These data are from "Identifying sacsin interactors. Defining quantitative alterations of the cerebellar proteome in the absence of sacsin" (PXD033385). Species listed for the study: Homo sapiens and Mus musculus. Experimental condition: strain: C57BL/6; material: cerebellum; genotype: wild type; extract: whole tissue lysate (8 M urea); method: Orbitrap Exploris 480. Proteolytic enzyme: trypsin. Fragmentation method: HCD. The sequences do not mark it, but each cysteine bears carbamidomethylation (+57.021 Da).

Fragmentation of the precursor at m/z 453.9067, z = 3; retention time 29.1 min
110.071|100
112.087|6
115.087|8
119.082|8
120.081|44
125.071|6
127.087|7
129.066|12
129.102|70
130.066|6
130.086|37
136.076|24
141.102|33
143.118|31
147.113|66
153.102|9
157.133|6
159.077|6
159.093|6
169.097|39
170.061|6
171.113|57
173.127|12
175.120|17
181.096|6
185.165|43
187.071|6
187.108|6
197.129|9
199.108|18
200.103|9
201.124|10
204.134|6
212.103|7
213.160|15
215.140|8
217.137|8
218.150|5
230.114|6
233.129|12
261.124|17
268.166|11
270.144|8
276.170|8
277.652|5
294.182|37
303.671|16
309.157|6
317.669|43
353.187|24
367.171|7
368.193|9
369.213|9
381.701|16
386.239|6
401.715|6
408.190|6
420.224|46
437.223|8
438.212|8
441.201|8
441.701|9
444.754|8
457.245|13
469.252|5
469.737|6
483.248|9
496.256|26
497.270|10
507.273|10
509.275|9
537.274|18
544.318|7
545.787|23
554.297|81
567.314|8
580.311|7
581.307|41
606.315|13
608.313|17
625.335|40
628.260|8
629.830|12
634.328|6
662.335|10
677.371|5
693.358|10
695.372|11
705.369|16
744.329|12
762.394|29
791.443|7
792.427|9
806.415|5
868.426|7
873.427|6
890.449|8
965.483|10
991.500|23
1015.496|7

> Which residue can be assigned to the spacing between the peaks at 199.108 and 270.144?
The observed gap, 71.036, agrees with the residue mass of alanine (A), 71.037.

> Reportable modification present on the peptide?
The answer is no.

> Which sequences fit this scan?
TPAVTQHAPYFK
Confidence: 99%

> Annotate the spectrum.
m/z 147.113: y1
m/z 294.182: y2
m/z 457.245: y3
m/z 554.297: y4
m/z 277.652: y4²⁺
m/z 625.335: y5
m/z 762.394: y6
m/z 381.701: y6²⁺
m/z 890.449: y7
m/z 991.500: y8
m/z 496.256: y8²⁺
m/z 545.787: y9²⁺
m/z 581.307: y10²⁺
m/z 629.830: y11²⁺
m/z 420.224: y11³⁺
m/z 199.108: b2
m/z 270.144: b3
m/z 369.213: b4
m/z 368.193: b7²⁺
m/z 806.415: b8
m/z 129.102: y1-H2O
m/z 130.086: y1-NH3
m/z 276.170: y2-H2O
m/z 537.274: y4-NH3
m/z 608.313: y5-NH3
m/z 873.427: y7-NH3
m/z 181.096: b2-H2O
m/z 580.311: b6-H2O
m/z 171.113: a2
m/z 141.102: internal-PA-CO
m/z 169.097: internal-PA
m/z 173.127: internal-VT-CO
m/z 201.124: internal-VT
m/z 212.103: internal-TQ-H2O
m/z 230.114: internal-TQ
m/z 233.129: internal-PY-CO
m/z 261.124: internal-PY
m/z 268.166: internal-PAV
m/z 367.171: internal-TQH
m/z 408.190: internal-PYF
m/z 438.212: internal-TQHA
m/z 497.270: internal-PAVTQ
m/z 634.328: internal-PAVTQH
m/z 110.071: immonium H
m/z 120.081: immonium F
m/z 136.076: immonium Y